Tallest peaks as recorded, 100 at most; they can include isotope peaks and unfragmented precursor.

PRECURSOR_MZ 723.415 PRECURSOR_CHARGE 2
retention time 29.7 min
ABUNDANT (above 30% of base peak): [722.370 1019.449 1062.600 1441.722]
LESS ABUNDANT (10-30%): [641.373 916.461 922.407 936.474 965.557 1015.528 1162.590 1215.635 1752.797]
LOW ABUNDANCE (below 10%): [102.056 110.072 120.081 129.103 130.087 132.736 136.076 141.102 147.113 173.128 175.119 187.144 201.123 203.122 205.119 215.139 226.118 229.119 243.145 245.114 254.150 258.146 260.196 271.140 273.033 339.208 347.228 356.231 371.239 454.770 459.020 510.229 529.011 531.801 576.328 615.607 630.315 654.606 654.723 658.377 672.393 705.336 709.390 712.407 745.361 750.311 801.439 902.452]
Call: GGGVLPGPVAPAQVAR (90%)
PTMs: none; Matched intensity: 27%; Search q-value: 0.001; Source protein: Sphingomyelin phosphodiesterase 4 (CHLRE_06g278126v5, A0A2K3DNY6); Protein positions: 548-563; Neutral mass: 1444.815 Da; Order taken from the database: G1-V4, P8-V9, P11-A15
Marked peaks: y11 1062.600; y6 641.373; y10 965.557; y7 712.407; y11++ 531.801; b4 271.140; y9++ 454.770; a4 243.145; y1 175.119; internal-GPV 254.150

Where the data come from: The origin of the sample is Chlamydomonas reinhardtii. Experimental condition: material: cells, membrane-enriched pellet; treatment: UV-B; time: 16 h; medium: High Salt Medium. Enzyme: trypsin. For these measurements the instrument was Q Exactive HF.